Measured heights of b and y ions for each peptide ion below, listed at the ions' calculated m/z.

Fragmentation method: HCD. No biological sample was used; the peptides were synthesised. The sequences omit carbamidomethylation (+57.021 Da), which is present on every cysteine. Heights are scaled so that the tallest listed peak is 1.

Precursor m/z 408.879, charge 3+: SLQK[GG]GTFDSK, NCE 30
[147.113,0.190] y1,[201.123,0.290] b2,[234.145,1.000] y2,[248.624,0.020] y4²⁺,[286.164,0.020] b4²⁺,[299.148,0.010] y5²⁺,[329.182,0.050] b3,[349.172,0.230] y3,
[448.727,0.050] y7²⁺,[496.240,0.280] y4,[597.288,0.140] y5,[654.309,0.470] y6,[896.447,0.030] y7

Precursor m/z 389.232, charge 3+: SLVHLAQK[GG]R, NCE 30
[175.119,0.170] y1,[201.123,0.340] b2,[219.129,0.040] b4²⁺,[417.257,0.100] y2,[433.751,0.790] y6²⁺,[437.251,0.190] b4,[483.286,0.280] y7²⁺,[545.315,0.230] y3,
[550.335,0.080] b5,[616.353,0.740] y4,[729.437,1.000] y5,[866.495,0.090] y6

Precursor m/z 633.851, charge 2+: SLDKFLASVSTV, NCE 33
[118.086,0.180] y1,[201.123,0.530] b2,[219.134,1.000] y2,[306.166,0.260] y3,[316.150,0.120] b3,[388.221,0.040] b7²⁺,[431.737,0.040] b8²⁺,[444.245,0.160] b4,
[524.787,0.050] b10²⁺,[563.304,0.080] y6,[575.311,0.170] b11²⁺,[591.314,0.350] b5,[704.398,0.430] b6,[775.435,0.600] b7,[862.467,0.710] b8,[961.535,0.250] b9,
[1048.567,0.080] b10,[1066.578,0.070] y10

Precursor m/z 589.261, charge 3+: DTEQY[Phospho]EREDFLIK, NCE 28
[147.113,0.570] y1,[217.082,0.560] b2,[260.197,0.360] y2,[373.281,0.090] y3,[520.349,0.220] y4,[525.285,0.190] y8²⁺,[646.800,0.830] y9²⁺,[710.829,1.000] y10²⁺,
[764.419,0.060] y6,[775.350,0.920] y11²⁺

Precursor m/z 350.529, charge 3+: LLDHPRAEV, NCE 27
[118.086,0.050] y1,[227.175,0.020] b2,[240.134,0.010] b4²⁺,[286.164,0.030] y5²⁺,[354.693,0.490] y6²⁺,[412.206,0.260] y7²⁺,[466.751,0.030] b8²⁺,[468.749,0.530] y8²⁺,
[474.267,0.040] y4,[571.320,1.000] y5,[708.379,0.110] y6,[823.406,0.040] y7

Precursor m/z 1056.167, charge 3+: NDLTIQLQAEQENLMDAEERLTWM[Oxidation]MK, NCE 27
[230.077,0.677] b2,[343.161,0.903] b3,[425.189,0.113] y3,[444.209,0.839] b4,[557.293,0.145] b5,[611.268,0.081] y4,[655.815,0.097] y10²⁺,[685.352,0.194] b6,
[713.329,0.113] y11²⁺,[778.849,0.097] y12²⁺,[798.436,0.210] b7,[892.412,0.129] y14²⁺,[956.934,0.113] y15²⁺,[981.501,0.097] y7,[1020.963,0.226] y16²⁺,[1085.484,0.484] y17²⁺,
[1110.543,0.097] y8,[1121.003,0.758] y18²⁺,[1185.032,0.742] y19²⁺,[1239.586,0.306] y9,[1241.574,1.000] y20²⁺,[1305.604,0.774] y21²⁺,[1310.623,0.226] y10,[1362.146,0.419] y22²⁺,
[1412.669,0.468] y23²⁺,[1425.650,0.081] y11,[1556.691,0.097] y12

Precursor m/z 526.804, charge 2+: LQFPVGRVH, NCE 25
[156.077,0.080] y1,[242.150,0.790] b2,[332.698,0.100] y6²⁺,[389.218,0.240] b3,[406.232,0.420] y7²⁺,[468.268,0.050] y4,[470.262,0.060] y8²⁺,[567.336,0.050] y5,
[664.389,1.000] y6,[798.462,0.010] b7,[811.457,0.620] y7,[897.531,0.060] b8

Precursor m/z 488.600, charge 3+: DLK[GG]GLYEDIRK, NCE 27
[147.113,0.030] y1,[208.653,0.070] y3²⁺,[229.118,0.130] b2,[266.166,0.070] y4²⁺,[303.214,0.020] y2,[330.687,0.040] y5²⁺,[412.219,0.240] y6²⁺,[416.298,0.190] y3,
[468.761,0.040] y7²⁺,[471.256,0.230] b3,[497.272,0.870] y8²⁺,[528.278,0.020] b4,[531.325,0.250] y4,[618.341,1.000] y9²⁺,[641.362,0.100] b5,[660.367,0.300] y5,
[674.883,0.060] y10²⁺,[804.425,0.030] b6,[823.431,0.220] y6,[933.468,0.020] b7,[936.515,0.020] y7,[993.536,0.060] y8

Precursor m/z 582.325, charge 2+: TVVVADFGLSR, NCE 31
[175.119,0.060] y1,[201.123,0.850] b2,[262.151,0.040] y2,[300.192,0.360] b3,[375.235,0.010] y3,[399.260,0.040] b4,[432.257,0.100] y4,[579.325,0.430] y5,
[694.352,0.310] y6,[765.389,0.870] y7,[864.457,0.860] y8,[963.526,1.000] y9

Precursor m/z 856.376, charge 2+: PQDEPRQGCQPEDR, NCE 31
[175.119,0.490] y1,[226.119,0.070] b2,[290.146,0.250] y2,[341.146,0.050] b3,[470.188,0.070] b4,[516.241,0.090] y4,[598.759,0.020] b10²⁺,[621.786,1.000] y10²⁺,
[644.300,0.020] y5,[686.307,0.780] y11²⁺,[723.342,0.040] b6,[743.821,0.090] y12²⁺,[769.320,0.040] b13²⁺,[804.331,0.020] y6,[807.850,0.020] y13²⁺,[851.401,0.020] b7,
[861.352,0.050] y7,[989.411,0.040] y8,[1068.453,0.050] b9,[1196.511,0.080] b10,[1242.564,0.020] y10,[1422.607,0.140] b12,[1537.634,0.350] b13

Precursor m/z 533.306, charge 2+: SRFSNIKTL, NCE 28
[132.102,0.050] y1,[233.150,0.520] y2,[244.140,0.020] b2,[361.245,0.150] y3,[417.235,0.070] b7²⁺,[467.759,1.000] b8²⁺,[474.329,0.010] y4,[478.241,0.020] b4,
[592.284,0.250] b5,[705.368,0.930] b6,[822.472,0.010] y7,[833.463,0.780] b7

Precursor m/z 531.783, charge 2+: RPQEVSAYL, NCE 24
[132.102,0.270] y1,[254.161,0.010] b2,[295.165,0.380] y2,[349.185,0.020] b6²⁺,[366.202,0.020] y3,[384.704,0.080] b7²⁺,[453.234,0.020] y4,[466.235,0.220] b8²⁺,
[511.262,0.020] b4,[610.331,0.080] b5,[697.363,0.080] b6,[768.400,1.000] b7,[931.463,0.480] b8